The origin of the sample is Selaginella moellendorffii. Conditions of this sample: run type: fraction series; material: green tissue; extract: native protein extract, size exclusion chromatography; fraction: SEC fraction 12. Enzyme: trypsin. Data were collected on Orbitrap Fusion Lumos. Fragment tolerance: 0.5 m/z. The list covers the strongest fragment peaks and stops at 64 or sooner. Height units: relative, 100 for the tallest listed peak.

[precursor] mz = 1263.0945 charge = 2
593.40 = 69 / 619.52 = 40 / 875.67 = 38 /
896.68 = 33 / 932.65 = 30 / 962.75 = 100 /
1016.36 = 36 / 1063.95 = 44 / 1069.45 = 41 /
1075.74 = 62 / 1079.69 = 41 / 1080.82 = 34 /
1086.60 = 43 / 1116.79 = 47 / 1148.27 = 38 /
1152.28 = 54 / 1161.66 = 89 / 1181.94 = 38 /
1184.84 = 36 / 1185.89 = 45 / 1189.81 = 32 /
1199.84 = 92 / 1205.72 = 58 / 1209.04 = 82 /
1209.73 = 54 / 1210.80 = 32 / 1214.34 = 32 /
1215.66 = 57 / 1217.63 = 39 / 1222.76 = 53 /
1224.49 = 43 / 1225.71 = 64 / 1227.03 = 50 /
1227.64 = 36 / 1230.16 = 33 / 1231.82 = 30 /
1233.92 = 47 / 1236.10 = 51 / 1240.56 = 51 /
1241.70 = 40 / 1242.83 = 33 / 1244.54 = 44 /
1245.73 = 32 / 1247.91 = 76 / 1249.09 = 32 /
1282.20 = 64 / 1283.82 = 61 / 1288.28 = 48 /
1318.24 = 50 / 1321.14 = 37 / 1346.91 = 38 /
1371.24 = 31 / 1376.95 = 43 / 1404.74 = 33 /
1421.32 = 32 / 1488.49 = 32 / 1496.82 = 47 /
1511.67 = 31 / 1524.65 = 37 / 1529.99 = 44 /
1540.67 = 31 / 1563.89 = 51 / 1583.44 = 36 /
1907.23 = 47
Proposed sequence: DGSGTIDDM(ox)ELQTALSAGQPFSLR (high)
PTMs: oxidation on M9
Molecular formula: C105H169N29O41S
Monoisotopic mass: 2524.1751 Da
Mass error: -0.3 ppm
Bond coverage: 5 of 23
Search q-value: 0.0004
Measured neutral mass: 2524.174 Da
Residues whose order the peaks leave open: D1-Q12, T13-A14, A17-Q19, P20-R24
Identified fragments: y5 (619.52), y8 (875.67), y9 (962.75), y10 (1075.74), y12 (1247.91), y12 isotope (1249.09), b15 (1563.89)